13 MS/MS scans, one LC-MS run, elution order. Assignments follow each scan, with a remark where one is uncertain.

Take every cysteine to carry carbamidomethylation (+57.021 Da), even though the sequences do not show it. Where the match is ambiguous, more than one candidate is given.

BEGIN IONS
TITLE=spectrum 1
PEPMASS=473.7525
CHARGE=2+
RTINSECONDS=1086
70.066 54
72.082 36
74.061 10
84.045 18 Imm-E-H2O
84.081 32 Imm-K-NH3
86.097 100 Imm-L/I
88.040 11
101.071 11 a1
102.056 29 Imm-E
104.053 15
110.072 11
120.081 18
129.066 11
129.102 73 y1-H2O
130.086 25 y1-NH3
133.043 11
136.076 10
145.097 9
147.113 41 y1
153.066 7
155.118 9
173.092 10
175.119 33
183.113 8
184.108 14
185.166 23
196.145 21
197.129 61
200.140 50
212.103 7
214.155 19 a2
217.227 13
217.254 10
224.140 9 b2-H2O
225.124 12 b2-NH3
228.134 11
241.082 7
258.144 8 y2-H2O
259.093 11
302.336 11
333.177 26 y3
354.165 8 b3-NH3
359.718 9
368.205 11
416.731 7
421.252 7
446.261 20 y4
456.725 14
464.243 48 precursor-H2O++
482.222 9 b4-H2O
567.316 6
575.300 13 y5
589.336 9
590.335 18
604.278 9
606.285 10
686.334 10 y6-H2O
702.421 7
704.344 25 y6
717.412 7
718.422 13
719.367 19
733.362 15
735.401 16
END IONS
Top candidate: QIEELGEK isolated at M+1 - 0.90

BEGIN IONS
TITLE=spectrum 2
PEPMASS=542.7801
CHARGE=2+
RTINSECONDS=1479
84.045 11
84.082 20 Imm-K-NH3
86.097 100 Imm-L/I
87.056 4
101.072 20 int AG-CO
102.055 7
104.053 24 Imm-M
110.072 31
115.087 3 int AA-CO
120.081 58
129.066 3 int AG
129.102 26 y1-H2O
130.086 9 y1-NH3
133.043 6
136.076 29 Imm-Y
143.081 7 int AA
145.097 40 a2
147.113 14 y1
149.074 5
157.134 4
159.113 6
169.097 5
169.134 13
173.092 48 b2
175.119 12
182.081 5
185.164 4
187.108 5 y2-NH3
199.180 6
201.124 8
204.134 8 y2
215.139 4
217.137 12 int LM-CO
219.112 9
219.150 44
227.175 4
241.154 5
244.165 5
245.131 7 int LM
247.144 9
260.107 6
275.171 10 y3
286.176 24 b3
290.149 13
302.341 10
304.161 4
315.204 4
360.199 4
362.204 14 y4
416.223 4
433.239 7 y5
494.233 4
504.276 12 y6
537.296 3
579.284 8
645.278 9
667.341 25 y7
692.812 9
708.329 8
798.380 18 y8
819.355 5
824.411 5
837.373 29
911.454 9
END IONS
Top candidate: TALMYAASAGK isolated at M+1 - 0.90

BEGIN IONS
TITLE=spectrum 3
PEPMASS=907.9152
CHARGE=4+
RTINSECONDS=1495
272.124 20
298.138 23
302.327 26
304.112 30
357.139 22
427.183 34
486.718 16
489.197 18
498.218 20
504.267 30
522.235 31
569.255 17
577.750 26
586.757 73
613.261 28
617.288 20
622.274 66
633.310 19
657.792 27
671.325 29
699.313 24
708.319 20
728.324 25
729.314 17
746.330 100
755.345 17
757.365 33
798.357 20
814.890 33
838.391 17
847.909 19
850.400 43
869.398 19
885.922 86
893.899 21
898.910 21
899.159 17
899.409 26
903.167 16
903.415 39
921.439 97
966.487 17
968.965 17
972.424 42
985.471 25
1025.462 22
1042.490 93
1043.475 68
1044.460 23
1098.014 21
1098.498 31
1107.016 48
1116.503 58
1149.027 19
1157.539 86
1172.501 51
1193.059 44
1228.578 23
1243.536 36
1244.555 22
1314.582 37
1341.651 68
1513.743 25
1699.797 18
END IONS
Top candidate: not identified

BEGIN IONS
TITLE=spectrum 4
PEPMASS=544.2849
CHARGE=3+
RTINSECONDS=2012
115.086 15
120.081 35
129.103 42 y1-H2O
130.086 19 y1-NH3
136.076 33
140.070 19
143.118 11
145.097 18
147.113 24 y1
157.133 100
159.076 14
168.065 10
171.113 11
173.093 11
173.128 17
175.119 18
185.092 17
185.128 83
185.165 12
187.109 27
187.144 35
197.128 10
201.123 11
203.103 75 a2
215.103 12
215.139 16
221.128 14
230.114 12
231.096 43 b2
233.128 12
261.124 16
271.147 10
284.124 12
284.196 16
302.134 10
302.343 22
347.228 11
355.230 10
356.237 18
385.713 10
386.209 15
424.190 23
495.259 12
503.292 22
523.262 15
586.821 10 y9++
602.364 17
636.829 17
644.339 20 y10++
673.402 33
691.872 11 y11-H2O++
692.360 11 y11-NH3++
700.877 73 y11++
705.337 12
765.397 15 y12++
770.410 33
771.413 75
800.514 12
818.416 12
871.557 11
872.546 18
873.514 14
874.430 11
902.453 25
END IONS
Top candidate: TELDNIREELRDK - 0.90

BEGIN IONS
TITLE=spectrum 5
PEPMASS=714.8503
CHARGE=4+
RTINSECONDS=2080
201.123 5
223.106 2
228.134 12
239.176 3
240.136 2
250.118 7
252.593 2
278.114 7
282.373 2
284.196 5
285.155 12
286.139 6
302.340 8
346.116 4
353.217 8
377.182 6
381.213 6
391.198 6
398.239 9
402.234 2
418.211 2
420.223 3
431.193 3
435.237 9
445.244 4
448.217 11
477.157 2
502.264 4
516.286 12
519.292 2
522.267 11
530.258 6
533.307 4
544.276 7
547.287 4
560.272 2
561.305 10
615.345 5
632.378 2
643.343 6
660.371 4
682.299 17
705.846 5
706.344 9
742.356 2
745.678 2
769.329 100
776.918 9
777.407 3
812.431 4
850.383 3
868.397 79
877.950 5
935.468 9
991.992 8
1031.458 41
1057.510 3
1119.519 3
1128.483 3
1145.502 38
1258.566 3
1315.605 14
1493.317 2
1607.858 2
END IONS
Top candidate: unknown
Some peaks fit a peptide that may have been co-isolated: IGLNYVSCSPYR, charge 2, m/z 714.85; its peaks: 284.20 [b3] | 398.24 [b4] | 435.24 [y3] | 522.27 [y4] | 561.31 [b5] | 660.37 [b6] | 682.30 [y5] | 769.33 [y6] | 868.40 [y7] | 1031.46 [y8] | 1145.50 [y9] | 1315.61 [y11]

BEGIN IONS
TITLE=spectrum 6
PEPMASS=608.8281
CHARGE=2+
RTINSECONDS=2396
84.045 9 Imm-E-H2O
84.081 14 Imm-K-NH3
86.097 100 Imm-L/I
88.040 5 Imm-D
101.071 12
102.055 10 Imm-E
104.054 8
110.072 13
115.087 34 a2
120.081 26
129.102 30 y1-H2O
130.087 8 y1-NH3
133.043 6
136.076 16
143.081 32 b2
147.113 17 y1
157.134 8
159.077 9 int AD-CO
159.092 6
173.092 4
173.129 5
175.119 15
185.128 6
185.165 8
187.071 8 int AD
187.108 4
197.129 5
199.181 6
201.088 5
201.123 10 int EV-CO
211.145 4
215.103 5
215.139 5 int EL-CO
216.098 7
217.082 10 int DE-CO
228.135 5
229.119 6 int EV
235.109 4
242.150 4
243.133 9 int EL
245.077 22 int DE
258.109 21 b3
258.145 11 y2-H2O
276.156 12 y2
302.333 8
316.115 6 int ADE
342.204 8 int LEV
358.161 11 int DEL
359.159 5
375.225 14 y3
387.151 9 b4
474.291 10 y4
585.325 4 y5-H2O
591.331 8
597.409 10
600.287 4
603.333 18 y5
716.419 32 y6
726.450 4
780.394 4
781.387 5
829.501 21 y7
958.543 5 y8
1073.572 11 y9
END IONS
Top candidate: AADELLEVVEK isolated at M+1 - 0.90

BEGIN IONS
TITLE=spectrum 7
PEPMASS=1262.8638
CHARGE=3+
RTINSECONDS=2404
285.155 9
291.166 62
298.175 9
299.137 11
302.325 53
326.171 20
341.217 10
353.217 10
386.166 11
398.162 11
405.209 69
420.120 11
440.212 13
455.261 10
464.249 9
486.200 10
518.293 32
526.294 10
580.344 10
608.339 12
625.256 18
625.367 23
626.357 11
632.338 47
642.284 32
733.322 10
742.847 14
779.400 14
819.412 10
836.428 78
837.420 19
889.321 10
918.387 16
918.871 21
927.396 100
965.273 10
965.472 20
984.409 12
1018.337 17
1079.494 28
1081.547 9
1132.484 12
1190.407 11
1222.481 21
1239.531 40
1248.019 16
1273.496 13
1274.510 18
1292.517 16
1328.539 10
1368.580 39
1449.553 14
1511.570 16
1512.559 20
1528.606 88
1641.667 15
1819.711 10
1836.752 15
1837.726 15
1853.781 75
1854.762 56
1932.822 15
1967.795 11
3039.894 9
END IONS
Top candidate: unidentified

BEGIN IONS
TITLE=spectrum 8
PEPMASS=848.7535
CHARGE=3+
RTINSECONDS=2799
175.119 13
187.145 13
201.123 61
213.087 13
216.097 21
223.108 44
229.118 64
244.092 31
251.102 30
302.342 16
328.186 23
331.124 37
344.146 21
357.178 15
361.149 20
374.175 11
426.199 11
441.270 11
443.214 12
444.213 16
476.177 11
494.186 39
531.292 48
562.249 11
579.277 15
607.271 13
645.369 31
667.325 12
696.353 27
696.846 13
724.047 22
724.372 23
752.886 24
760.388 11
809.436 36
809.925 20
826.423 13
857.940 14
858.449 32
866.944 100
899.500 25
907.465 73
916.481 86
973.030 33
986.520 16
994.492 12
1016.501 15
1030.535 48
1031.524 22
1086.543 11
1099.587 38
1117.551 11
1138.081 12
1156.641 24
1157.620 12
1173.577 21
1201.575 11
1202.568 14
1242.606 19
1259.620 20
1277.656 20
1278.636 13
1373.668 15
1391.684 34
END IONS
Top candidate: unknown

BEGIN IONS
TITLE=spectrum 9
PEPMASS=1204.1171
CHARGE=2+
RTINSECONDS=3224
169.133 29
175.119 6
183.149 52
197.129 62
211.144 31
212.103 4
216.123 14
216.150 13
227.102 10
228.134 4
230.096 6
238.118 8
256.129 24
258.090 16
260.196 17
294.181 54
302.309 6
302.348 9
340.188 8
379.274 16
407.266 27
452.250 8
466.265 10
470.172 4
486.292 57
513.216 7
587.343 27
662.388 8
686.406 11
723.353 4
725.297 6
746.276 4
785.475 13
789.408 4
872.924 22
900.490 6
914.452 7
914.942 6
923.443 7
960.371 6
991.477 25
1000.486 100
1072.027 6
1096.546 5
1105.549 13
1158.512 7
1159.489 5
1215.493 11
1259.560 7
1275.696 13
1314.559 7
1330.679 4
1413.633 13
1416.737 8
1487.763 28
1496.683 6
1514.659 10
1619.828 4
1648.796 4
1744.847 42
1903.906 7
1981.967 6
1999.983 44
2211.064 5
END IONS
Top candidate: no reliable match

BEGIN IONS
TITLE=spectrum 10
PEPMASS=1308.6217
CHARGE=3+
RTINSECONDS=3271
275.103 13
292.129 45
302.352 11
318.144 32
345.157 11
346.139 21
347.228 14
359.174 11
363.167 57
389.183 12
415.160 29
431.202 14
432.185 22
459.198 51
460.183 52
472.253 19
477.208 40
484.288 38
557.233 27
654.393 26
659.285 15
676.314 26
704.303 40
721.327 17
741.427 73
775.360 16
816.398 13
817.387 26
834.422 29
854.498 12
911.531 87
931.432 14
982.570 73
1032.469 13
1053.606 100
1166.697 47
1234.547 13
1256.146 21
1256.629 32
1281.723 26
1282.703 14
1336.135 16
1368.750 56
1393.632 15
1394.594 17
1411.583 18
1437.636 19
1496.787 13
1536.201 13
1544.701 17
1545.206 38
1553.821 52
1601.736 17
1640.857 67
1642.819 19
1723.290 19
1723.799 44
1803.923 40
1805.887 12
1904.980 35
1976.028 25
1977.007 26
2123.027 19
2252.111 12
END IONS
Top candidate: no confident match

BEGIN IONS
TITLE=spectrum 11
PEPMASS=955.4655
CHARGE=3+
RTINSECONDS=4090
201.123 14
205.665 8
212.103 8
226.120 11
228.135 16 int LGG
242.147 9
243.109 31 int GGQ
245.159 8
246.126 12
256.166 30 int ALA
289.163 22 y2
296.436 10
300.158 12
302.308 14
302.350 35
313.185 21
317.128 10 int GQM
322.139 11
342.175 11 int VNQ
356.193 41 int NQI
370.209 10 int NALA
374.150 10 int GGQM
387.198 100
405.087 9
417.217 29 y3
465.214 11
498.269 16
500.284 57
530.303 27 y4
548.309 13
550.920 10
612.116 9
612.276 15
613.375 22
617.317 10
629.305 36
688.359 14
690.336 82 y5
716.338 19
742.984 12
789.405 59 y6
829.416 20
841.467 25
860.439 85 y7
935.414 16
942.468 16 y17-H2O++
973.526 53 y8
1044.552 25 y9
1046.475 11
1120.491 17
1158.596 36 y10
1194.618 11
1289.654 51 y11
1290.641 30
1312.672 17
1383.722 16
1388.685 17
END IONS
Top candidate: ILGGQMM[+15.9949]SEASVNQIMNALAVCIQNR - 0.45; else ILGGQM[+15.9949]MSEASVNQIMNALAVCIQNR - 0.45
These differ only in where the modification sits.

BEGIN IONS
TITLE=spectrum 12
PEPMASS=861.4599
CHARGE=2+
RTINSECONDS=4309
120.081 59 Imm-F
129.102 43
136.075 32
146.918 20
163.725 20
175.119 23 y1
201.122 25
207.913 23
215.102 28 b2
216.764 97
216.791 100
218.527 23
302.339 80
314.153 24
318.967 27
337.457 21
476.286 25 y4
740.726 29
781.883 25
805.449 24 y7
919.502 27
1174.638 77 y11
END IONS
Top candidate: DVFSVGAQIDTISITR - 0.85

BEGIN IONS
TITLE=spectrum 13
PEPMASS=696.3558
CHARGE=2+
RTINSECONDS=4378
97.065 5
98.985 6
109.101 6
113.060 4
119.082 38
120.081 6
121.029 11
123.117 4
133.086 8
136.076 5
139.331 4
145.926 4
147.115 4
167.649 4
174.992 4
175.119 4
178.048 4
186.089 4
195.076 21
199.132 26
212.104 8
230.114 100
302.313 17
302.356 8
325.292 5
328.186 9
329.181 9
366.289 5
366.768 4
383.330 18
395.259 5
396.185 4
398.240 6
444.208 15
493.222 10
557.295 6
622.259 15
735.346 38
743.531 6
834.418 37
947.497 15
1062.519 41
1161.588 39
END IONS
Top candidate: unknown
Some peaks fit a peptide that may have been co-isolated: TQVDIVLECTGR, charge 2, m/z 695.85; its peaks: 175.12 [y1] | 230.11 [b2] | 329.18 [b3] | 444.21 [b4] | 493.22 [y4] | 557.30 [b5] | 622.26 [y5] | 735.35 [y6] | 834.42 [y7] | 947.50 [y8] | 1062.52 [y9] | 1161.59 [y10]

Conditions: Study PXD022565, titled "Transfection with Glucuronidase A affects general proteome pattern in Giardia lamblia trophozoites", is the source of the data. Species of origin: Giardia duodenalis assemblage B. Experimental condition: strain: WBC6; material: trophozoites; genotype: wild type (untransfected); medium: modified TYI-S-33. The sample was digested using trypsin. MS2 spectra: HCD, acquired on Q Exactive HF.